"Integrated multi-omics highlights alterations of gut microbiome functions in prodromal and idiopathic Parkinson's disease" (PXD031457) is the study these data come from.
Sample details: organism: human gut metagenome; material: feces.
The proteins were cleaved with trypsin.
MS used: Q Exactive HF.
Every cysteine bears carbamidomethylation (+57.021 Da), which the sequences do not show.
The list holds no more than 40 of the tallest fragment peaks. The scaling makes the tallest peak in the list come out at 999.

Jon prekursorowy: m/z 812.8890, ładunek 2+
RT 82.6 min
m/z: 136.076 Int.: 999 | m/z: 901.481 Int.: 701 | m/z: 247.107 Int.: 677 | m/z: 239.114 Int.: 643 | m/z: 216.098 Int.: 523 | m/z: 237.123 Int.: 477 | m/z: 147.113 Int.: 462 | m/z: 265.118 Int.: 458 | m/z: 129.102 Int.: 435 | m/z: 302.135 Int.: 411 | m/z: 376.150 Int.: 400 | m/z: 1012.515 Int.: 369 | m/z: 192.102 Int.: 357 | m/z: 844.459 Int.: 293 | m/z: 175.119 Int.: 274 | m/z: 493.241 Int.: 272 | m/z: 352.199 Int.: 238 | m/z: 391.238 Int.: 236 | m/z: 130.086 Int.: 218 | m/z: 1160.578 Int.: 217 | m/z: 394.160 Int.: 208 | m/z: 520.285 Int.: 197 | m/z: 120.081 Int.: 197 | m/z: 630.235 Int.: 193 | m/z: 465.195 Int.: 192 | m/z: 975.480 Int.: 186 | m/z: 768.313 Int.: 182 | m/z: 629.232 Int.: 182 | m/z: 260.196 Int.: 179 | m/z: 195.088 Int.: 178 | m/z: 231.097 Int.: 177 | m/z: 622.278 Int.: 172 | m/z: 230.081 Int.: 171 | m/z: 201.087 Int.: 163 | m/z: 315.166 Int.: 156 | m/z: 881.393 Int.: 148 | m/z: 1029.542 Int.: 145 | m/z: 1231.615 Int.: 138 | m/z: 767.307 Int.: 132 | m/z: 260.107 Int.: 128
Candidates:
1. YTEAMQGPNLEMLK (high, 99%)
Modified residues: none
Monoisotopic mass: 1623.7637 Da
Share of listed intensity explained: 65%
Cleavages seen: 10 of 13
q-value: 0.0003
Annotated peaks:
* 129.102 = y1-H2O+
* 130.086 = y1-NH3+
* 136.076 = immonium Y
* 147.113 = y1+
* 201.087 = int. EA
* 231.097 = int. TE
* 237.123 = a2+
* 247.107 = b2-H2O+
* 260.107 = int. MQ
* 260.196 = y2+
* 265.118 = b2+
* 302.135 = int. TEA
* 376.150 = b3-H2O+
* 391.238 = y3+
* 394.160 = b3+
* 465.195 = b4+
* 520.285 = y4+
* 844.459 = y7+
* 901.481 = y8+
* 1012.515 = y9-NH3+
* 1029.542 = y9+
* 1160.578 = y10+
* 1231.615 = y11+